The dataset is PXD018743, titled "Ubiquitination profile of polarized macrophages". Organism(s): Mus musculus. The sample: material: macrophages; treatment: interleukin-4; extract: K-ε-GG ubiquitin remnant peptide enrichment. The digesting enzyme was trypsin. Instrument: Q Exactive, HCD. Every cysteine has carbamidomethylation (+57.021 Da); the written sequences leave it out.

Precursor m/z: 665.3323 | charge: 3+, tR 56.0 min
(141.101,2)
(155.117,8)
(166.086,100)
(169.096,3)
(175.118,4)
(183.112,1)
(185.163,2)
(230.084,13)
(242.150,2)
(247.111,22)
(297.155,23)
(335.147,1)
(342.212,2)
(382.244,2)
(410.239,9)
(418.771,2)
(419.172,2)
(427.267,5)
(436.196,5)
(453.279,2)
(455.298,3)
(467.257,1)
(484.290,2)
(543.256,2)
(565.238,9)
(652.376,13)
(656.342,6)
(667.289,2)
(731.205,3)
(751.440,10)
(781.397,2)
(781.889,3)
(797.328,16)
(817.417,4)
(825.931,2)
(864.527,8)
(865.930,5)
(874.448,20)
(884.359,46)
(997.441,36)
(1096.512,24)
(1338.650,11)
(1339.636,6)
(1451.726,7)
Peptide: VM(ox)PAQLK(gg)VLSMTETCR
Certainty: 0.99
Modifications: oxidation on M2 and a diglycine remnant of ubiquitin on K7; Molecular formula: C82H144N24O27S3; Monoisotopic mass: 1992.9795 Da; Mass error: -2.2 ppm; Bonds covered: 11 of 15; Measured neutral mass: 1992.975 Da
Assigned peaks: 175.118 (y1), 335.147 (y2), 436.196 (y3), 565.238 (y4), 797.328 (y6), 884.359 (y7), 997.441 (y8), 1096.512 (y9), 1338.650 (y10), 1451.726 (y11), 874.448 (y14(2+)), 247.111 (b2), 543.256 (b5), 656.342 (b6), 419.172 (y3-NH3), 781.397 (y12-H2O(2+)), 781.889 (y12-NH3(2+)), 865.930 (y14-NH3(2+)), 183.112 (b2-CH4SO), 141.101 (internal-PA-CO), 169.096 (internal-PA), 242.150 (internal-QL), 297.155 (internal-PAQ), 342.212 (internal-K(gg)V), 410.239 (internal-PAQL), 455.298 (internal-LK(gg)V), 484.290 (internal-QLK(gg)), 652.376 (internal-PAQLK(gg)), 751.440 (internal-PAQLK(gg)V)